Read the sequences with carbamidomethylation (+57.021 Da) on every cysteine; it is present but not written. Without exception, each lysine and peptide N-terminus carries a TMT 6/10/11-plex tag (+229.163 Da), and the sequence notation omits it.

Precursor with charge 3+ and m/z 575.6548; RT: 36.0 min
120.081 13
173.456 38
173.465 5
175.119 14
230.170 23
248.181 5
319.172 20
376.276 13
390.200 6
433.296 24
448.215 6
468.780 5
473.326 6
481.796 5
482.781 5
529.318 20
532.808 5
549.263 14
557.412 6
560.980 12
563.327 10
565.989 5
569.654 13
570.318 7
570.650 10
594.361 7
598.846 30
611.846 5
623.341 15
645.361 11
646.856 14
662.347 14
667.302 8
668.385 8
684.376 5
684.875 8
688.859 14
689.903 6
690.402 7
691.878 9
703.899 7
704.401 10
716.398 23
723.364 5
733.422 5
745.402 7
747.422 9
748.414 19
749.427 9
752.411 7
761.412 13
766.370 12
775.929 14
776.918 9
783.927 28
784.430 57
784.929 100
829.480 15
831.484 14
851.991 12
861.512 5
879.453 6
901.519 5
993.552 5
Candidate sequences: unidentified
Neutral mass: 1723.943 Da

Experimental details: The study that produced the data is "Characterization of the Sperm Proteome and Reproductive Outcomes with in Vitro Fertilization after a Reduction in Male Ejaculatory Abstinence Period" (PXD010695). Source species: Homo sapiens. Conditions of this sample: material: sperm from semen; clinical group: normal. Peptides were produced with trypsin as the protease. Mass spectrometer Orbitrap Fusion, fragmentation HCD.